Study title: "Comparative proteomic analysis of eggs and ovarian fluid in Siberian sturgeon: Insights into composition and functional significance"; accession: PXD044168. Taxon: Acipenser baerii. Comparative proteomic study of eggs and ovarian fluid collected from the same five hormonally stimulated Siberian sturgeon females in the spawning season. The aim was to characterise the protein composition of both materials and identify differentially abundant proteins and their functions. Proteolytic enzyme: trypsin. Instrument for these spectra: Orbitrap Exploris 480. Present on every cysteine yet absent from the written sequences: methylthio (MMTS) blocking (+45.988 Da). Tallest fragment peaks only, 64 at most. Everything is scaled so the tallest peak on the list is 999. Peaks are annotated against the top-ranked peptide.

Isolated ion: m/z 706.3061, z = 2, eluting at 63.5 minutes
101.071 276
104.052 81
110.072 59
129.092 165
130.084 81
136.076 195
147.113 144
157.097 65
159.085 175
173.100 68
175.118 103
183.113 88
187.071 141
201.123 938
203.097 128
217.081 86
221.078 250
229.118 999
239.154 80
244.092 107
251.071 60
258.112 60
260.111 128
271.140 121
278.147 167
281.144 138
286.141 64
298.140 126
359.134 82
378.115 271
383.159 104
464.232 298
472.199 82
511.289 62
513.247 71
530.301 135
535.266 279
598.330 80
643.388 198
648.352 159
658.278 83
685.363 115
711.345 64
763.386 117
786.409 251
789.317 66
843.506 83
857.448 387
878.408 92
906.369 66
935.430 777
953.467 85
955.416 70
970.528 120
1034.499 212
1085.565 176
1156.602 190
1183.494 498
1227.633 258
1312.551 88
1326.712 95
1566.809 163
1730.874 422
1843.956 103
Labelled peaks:
147.113 → y(1) +K
464.232 → y(3) +WM
535.266 → y(4) +A
648.352 → y(5) +I
763.386 → y(6) +D
878.408 → y(7) +D
935.430 → y(8) +G
1034.499 → y(9) +V
1183.494 → y(10) +C
229.118 → b(2) +VE
378.115 → b(3) +C
130.084 → y(1)-NH3
201.123 → a(2)
157.097 → int(VG)
104.052 → imm. M
ID: VECVGDDIAWMK [0.99]
PTMs: only the fixed ones
Elemental formula: C60H94N14O19S3
Calculated monoisotopic mass: 1410.5982 Da
Matched intensity: 44%
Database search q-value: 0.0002
Residues whose order the peaks leave open: V1-E2, W10-M11